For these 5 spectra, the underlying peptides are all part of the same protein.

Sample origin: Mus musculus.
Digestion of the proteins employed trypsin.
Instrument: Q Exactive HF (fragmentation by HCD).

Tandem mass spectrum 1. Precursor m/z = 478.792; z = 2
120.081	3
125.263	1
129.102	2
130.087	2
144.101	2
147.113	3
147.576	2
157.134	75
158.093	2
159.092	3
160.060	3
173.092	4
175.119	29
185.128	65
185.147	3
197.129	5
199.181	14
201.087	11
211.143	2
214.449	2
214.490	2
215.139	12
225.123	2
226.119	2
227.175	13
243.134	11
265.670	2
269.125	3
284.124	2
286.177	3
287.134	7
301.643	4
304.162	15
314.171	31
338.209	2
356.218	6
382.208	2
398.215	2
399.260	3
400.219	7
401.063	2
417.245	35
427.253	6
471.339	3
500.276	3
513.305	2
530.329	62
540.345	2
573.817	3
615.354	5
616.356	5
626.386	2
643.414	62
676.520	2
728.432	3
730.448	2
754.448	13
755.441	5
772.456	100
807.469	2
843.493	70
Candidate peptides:
1. LAELLLER: 99%
Matched peaks:
ion	m/z
a_2	157.134
y_1-NH3	158.093
int. AE-CO	173.092
y_1	175.119
b_2	185.128
int. LL-CO	199.181
int. AE	201.087
int. EL-CO	215.139
int. EL-H2O	225.123
int. LL	227.175
int. EL	243.134
y_4++	265.670
a_3	286.177
y_2-NH3	287.134
y_2	304.162
b_3	314.171
int. ELL-H2O	338.209
int. ELL	356.218
a_4	399.260
y_3-NH3	400.219
y_3	417.245
b_4	427.253
y_4-NH3	513.305
y_4	530.329
b_5	540.345
y_5-NH3	626.386
y_5	643.414
y_6-H2O	754.448
y_6	772.456
y_7	843.493

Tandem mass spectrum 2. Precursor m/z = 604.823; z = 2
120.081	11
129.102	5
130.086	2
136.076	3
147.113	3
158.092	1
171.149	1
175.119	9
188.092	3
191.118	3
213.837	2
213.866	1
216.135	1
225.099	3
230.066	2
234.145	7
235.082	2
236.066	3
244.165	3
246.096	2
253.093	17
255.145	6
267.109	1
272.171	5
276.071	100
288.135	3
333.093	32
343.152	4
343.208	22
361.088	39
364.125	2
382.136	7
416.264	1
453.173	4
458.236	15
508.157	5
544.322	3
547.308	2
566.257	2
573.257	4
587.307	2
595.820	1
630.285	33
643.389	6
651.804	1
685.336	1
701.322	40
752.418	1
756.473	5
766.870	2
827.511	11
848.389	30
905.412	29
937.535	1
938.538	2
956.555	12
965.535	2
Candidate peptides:
1. DHEALVQLQR: 99%
Matched peaks:
ion	m/z
y_1-NH3	158.092
y_1	175.119
a_2	225.099
b_2-H2O	235.082
b_2	253.093
b_3-H2O	364.125
b_3	382.136
y_3	416.264
b_4	453.173
y_4	544.322
y_9++	547.308
b_5	566.257
prec-H2O++	595.820
y_5	643.389
y_6	756.473
y_7	827.511
y_8-H2O	938.538
y_8	956.555

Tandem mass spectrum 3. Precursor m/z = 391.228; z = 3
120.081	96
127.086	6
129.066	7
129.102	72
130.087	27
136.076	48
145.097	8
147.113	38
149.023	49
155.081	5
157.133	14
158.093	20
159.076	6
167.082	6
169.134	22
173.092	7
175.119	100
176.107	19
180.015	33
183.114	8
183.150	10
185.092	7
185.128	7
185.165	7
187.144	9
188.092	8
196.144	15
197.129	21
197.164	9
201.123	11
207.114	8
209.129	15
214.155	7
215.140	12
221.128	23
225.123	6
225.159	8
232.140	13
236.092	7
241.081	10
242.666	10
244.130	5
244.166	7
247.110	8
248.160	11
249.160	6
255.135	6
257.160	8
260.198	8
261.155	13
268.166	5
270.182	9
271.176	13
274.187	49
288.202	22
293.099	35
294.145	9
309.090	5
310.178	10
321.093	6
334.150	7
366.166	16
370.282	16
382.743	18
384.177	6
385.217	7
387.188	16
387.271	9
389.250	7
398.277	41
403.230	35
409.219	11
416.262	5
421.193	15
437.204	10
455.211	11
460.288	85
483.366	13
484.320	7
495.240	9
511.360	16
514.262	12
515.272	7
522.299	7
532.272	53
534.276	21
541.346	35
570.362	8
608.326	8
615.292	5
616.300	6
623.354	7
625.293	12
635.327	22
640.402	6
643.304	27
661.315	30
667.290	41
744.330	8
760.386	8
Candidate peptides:
1. KLGVLEEEVR: 99%
Matched peaks:
ion	m/z
y_1-NH3	158.093
y_1	175.119
b_2-NH3	225.159
y_2-NH3	257.160
int. LGV	270.182
y_2	274.187
a_4	370.282
y_3-H2O	385.217
b_4	398.277
y_3	403.230
a_5	483.366
b_5	511.360
y_4-H2O	514.262
y_4	532.272
b_6	640.402
y_5-H2O	643.304
y_5	661.315

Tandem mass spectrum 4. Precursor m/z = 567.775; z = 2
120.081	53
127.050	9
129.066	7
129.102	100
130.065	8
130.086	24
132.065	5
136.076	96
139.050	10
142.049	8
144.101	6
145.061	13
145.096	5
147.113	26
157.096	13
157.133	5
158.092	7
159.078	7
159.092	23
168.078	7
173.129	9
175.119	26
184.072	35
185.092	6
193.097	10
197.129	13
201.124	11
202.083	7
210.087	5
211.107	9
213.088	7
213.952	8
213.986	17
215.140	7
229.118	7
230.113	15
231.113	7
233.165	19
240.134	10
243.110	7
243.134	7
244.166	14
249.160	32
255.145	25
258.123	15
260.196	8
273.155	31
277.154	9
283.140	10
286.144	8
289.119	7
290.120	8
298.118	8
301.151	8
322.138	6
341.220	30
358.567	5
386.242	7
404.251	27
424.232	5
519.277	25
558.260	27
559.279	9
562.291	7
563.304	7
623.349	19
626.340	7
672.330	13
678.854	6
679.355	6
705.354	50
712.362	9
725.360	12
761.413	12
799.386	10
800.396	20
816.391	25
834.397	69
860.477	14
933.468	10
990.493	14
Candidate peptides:
1. GSGVEWDGSIK: 99%
Matched peaks:
ion	m/z
b_2-H2O	127.050
y_1-H2O	129.102
y_1-NH3	130.086
b_2	145.061
y_1	147.113
immonium W	159.092
b_3-H2O	184.072
b_3	202.083
y_2	260.196
a_4	273.155
b_4-H2O	283.140
b_4	301.151
y_4-H2O	386.242
y_4	404.251
y_5	519.277
y_6	705.354
y_7-H2O	816.391
y_7	834.397
y_8	933.468
y_9	990.493

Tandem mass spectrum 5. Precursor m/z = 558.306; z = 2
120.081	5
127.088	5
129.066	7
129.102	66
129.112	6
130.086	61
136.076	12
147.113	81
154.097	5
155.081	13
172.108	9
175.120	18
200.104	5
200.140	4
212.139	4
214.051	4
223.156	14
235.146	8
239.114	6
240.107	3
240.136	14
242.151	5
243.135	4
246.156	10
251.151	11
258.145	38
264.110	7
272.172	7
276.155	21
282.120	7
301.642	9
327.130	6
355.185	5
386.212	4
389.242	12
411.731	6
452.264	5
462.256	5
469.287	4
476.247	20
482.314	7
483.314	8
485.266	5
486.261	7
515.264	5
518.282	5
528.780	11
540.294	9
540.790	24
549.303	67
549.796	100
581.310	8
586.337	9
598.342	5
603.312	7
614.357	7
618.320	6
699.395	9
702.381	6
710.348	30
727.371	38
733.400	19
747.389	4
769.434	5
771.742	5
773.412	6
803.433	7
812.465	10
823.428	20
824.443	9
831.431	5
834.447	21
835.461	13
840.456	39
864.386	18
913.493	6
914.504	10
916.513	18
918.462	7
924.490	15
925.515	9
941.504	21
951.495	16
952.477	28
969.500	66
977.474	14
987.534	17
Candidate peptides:
1. QALREELEK: 99%
Matched peaks:
ion	m/z
y_1-H2O	129.102
y_1-NH3	130.086
y_1	147.113
a_2	172.108
b_2	200.104
b_4++	235.146
int. EL	243.135
y_2-H2O	258.145
y_2	276.155
b_6-H2O++	355.185
y_3	389.242
b_7-H2O++	411.731
b_4-NH3	452.264
b_4	469.287
b_8-H2O++	476.247
y_8-H2O++	485.266
y_4	518.282
prec-H2O++	549.303
prec-NH3++	549.796
b_5-NH3	581.310
b_5	598.342
b_6-NH3	710.348
b_6	727.371
y_6	803.433
a_7	812.465
b_7-NH3	823.428
b_7	840.456
y_7	916.513
a_8	941.504
b_8-H2O	951.495
b_8-NH3	952.477
b_8	969.500
y_8	987.534

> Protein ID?
Coiled-coil domain-containing protein 88B (Ccdc88b, Q4QRL3).

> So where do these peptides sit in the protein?
LAELLLER (231-238), QALREELEK (873-881), KLGVLEEEVR (1054-1063), DHEALVQLQR (1082-1091), GSGVEWDGSIK (1441-1451).

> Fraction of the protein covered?
The peptides include 48 of the 1481 residues of the protein (3%).